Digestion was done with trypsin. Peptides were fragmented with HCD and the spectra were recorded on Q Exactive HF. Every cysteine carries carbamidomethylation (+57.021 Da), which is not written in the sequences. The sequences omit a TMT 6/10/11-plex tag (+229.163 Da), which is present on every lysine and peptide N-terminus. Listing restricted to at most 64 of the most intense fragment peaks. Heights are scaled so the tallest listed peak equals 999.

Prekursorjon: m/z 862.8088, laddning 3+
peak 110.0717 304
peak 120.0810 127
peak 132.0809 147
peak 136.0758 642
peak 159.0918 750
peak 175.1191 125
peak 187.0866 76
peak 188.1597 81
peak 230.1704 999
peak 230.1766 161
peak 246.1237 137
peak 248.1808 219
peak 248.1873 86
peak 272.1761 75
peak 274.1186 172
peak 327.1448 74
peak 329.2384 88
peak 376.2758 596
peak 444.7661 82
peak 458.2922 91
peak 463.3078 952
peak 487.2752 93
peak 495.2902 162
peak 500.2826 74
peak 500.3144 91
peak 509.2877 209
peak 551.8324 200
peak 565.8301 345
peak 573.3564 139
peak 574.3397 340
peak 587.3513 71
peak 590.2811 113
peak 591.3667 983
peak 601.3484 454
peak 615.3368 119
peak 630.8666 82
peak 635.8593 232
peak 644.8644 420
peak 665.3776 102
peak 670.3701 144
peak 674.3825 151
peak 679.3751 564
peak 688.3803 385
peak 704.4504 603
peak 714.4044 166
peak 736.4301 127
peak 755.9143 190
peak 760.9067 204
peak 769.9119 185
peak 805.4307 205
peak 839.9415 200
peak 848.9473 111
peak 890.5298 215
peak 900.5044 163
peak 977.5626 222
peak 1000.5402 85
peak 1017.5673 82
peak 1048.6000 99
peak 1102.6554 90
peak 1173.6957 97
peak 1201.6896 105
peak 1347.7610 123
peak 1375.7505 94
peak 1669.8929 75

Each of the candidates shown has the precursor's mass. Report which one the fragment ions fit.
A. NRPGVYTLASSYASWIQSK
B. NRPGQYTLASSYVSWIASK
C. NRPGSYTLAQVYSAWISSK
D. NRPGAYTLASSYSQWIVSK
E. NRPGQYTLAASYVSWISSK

The answer is A.

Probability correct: 99%
Fragment annotation: 136.0758 (imm Y), 159.0918 (imm W), 230.1704 (cleaved tag), 246.1237 (int SW-CO), 274.1186 (int SW), 376.2758 (y1), 463.3078 (y2), 500.2826 (b7-H2O(2+)), 500.3144 (b2), 509.2877 (b7(2+)), 565.8301 (b8(2+)), 573.3564 (y3-H2O), 574.3397 (y3-NH3), 591.3667 (y3), 601.3484 (b9(2+)), 635.8593 (b10-H2O(2+)), 644.8644 (b10(2+)), 679.3751 (b11-H2O(2+)), 688.3803 (b11(2+)), 704.4504 (y4), 736.4301 (b5-NH3), 760.9067 (b12-H2O(2+)), 769.9119 (b12(2+)), 805.4307 (b13(2+)), 839.9415 (b14-H2O(2+)), 848.9473 (b14(2+)), 890.5298 (y5), 977.5626 (y6), 1000.5402 (b7-NH3), 1017.5673 (b7), 1048.6000 (y7), 1173.6957 (a9), 1201.6896 (b9), 1347.7610 (a11), 1375.7505 (b11)